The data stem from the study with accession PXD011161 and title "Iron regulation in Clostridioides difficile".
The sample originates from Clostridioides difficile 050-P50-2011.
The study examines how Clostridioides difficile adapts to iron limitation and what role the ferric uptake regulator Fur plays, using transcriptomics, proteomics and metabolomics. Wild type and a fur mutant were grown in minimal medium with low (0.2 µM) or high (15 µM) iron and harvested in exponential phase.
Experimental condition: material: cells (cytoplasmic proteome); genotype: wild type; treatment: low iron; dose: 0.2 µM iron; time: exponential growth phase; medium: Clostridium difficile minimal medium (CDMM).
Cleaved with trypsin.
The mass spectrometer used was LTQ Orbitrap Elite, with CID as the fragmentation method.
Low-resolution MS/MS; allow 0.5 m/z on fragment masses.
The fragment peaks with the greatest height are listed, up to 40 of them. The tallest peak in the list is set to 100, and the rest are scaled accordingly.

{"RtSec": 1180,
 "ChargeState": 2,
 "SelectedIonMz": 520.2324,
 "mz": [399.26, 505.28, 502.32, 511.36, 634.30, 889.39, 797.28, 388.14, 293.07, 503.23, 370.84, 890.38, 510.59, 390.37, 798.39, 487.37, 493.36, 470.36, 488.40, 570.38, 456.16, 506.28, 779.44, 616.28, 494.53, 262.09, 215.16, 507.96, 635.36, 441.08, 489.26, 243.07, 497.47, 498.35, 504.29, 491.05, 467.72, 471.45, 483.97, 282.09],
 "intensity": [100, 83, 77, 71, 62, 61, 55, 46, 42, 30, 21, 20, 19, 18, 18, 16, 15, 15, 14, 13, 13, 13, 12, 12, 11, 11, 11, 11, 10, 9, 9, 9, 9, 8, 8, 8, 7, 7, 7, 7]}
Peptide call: EIYEKDEN [near certain]
PTMs: none
Molecular formula: C44H66N10O19
Calculated monoisotopic mass: 1038.4506 Da
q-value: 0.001
Stretches of unproven order: E1-I2, K5-D6, E7-N8
Peak assignments:
- 215.16: a2
- 243.07: b2
- 262.09: y2
- 388.14: b3-H2O
- 399.26: y6²⁺
- 505.28: y4
- 506.28: y4 13C
- 511.36: precursor-H2O²⁺
- 616.28: y5-H2O
- 634.30: y5
- 635.36: y5 13C
- 797.28: y6
- 798.39: y6 13C
- 889.39: b7-H2O